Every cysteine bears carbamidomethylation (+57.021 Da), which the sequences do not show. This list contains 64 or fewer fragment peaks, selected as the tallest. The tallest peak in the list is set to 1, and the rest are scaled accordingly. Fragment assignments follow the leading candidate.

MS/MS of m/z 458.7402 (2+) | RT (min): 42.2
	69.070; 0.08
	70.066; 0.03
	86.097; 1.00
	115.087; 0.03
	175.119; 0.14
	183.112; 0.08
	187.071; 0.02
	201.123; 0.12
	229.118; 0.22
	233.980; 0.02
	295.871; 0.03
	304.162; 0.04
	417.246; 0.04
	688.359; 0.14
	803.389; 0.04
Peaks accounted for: 86.097 is immonium L/I; 229.118 is b2; 175.119 is y1; 688.359 is y6; 201.123 is a2; 417.246 is y3; 304.162 is y2; 803.389 is y7; 187.071 is int(DA)
Assignment: IDAAELER
Assignment confidence: 0.99
Precursor mass error: -0.3 ppm | Cleavages seen: 5 of 7 | Neutral mass: 915.466 Da

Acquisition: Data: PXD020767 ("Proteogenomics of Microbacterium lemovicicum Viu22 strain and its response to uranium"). The sample under study is from Microbacterium sp. LEw-1055. Sample details: strain: Viu22. Proteins were cut into peptides with trypsin. Mass spectrometer: Q Exactive HF.